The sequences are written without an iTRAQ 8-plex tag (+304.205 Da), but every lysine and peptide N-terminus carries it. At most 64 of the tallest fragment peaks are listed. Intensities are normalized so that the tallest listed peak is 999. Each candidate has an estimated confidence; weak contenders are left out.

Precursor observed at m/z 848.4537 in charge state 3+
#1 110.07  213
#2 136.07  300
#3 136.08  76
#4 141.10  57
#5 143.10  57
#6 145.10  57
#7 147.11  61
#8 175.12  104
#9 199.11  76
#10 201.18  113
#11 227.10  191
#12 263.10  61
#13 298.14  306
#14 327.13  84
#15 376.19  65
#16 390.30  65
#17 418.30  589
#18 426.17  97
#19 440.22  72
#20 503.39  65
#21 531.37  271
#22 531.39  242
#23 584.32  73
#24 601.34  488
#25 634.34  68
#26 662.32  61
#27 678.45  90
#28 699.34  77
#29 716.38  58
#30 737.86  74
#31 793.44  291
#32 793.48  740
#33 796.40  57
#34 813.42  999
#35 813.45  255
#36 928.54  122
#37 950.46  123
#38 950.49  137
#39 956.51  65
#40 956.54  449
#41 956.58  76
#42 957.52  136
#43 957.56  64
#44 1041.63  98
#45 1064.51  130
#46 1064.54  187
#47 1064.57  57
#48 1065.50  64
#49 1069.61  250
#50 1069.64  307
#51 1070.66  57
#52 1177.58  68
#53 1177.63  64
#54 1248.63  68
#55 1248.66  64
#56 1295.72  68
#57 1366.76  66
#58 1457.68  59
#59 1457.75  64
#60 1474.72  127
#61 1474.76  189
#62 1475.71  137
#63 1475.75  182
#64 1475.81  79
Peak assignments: {"immonium H": 110.07, "immonium Y": 136.07, "y1": 175.12, "int. PE": 227.10, "int. PEA": 298.14, "int. IFD": 376.19, "a1": 390.30, "b1": 418.30, "a2": 503.39, "b2": 531.39, "y5-NH3": 584.32, "y5": 601.34, "int. PEALNH": 662.32, "b3": 678.45, "y6-NH3": 699.34, "y6": 716.38, "y13^2": 737.86, "b4": 793.48, "y7-NH3": 796.40, "y7": 813.42, "a5": 928.54, "y8": 950.49, "b5": 956.54, "a6": 1041.63, "y9": 1064.51, "b6": 1069.64, "y10": 1177.63, "y11": 1248.63, "b8": 1295.72, "b9": 1366.76, "y13": 1474.72}
Candidates:
1) LIFDYLPEALNHPDNLQAR: almost certain
Elemental formula: C109[13C]7H179N30[15N]O33
Share of listed intensity explained: 64%
Cleavages seen: 14 of 18
Protein match: Alcohol dehydrogenase (TEU_01930, A0A097QRU3)
Protein's organism: Thermococcus eurythermalis
Stretches of unproven order: P7-E8, N15-A18

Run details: The material is from Thermococcus eurythermalis. The sample: strain: A501; material: cells; medium: Thermococcales rich medium; genome: CP008887-CP008888. Enzyme used for proteolysis: trypsin. The instrument in this experiment was TripleTOF 5600.